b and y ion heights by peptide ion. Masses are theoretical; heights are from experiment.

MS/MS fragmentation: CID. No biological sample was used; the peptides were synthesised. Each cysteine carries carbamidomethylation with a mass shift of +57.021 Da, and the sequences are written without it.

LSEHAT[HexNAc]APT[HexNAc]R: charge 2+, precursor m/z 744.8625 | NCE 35
467.225 -> I=180 [b4]
476.235 -> I=10 [y5++]
479.246 -> I=390 [y2]
538.262 -> I=490 [b5]
576.299 -> I=999 [y3]
580.283 -> I=410 [y7++]
647.336 -> I=430 [y4]
657.807 -> I=20 [b9++]
688.320 -> I=30 [y9++]
842.389 -> I=70 [b6]
913.426 -> I=200 [b7]
951.463 -> I=420 [y5]
1022.500 -> I=270 [y6]
1159.559 -> I=30 [y7]
1288.602 -> I=30 [y8]

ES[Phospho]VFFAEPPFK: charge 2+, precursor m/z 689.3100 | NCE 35
294.181 -> I=10 [y2]
297.048 -> I=10 [b2]
344.687 -> I=10 [y6++]
391.234 -> I=40 [y3]
396.117 -> I=40 [b3]
418.221 -> I=20 [y7++]
488.287 -> I=999 [y4]
491.755 -> I=40 [y8++]
541.289 -> I=30 [y9++]
543.185 -> I=100 [b4]
617.329 -> I=260 [y5]
624.789 -> I=250 [y10++]
761.291 -> I=10 [b6]
835.435 -> I=220 [y7]
890.333 -> I=110 [b7]
982.503 -> I=80 [y8]
987.386 -> I=20 [b8]
1081.572 -> I=10 [y9]
1231.507 -> I=30 [b10]
1248.570 -> I=10 [y10]

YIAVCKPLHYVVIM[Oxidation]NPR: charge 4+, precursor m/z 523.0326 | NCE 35
272.172 -> I=20 [y2]
277.155 -> I=50 [b2]
323.671 -> I=20 [y5++]
373.205 -> I=10 [y6++]
386.215 -> I=50 [y3]
416.723 -> I=10 [b7++]
448.909 -> I=20 [b11+++]
473.265 -> I=20 [b8++]
481.932 -> I=40 [b12+++]
504.271 -> I=40 [y8++]
533.250 -> I=70 [y4]
541.794 -> I=10 [b9++]
548.290 -> I=20 [y13+++]
568.639 -> I=60 [b14+++]
581.313 -> I=20 [y14+++]
604.992 -> I=999 [y15+++]
607.291 -> I=20 [b5]
623.326 -> I=20 [b10++]
642.687 -> I=50 [y16+++]
646.334 -> I=40 [y5]
672.860 -> I=50 [b11++]
677.869 -> I=20 [y11++]
722.394 -> I=170 [b12++]
745.403 -> I=40 [y6]
778.937 -> I=60 [b13++]
832.439 -> I=10 [b7]
852.454 -> I=10 [b14++]